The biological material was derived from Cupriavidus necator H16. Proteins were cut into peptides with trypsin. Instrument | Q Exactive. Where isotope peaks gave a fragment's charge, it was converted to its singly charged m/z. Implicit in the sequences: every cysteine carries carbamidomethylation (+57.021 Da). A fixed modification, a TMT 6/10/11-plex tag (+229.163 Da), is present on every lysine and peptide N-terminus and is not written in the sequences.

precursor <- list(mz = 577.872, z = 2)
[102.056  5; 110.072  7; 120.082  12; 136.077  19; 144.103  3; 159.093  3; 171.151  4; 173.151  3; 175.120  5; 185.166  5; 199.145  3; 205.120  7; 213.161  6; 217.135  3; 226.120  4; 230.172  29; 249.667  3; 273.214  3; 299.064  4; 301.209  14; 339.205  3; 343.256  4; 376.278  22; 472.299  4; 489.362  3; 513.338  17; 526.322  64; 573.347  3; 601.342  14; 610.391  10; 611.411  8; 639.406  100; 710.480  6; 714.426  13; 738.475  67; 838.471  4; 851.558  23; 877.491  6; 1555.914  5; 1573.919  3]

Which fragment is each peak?
y2 = 205.12 | b1 = 301.21 | b3 = 526.32 | b4 = 639.41 | b5 = 738.48 | b6 = 851.56 | y6-H2O = 611.41 | a1 = 273.21 | a5 = 710.48 | int. VV-CO = 171.15 | int. IV-CO = 185.17 | int. VV = 199.15 | int. IV = 213.16 | int. PQ = 226.12 | int. PQI = 339.21 | whole tag = 230.17

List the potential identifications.
APQIVLVVS, firm

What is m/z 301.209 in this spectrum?
m/z 301.209 is due to b1, that is, the first residue (A), charge 1+.

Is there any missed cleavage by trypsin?
Count: 0.

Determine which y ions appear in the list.
y2.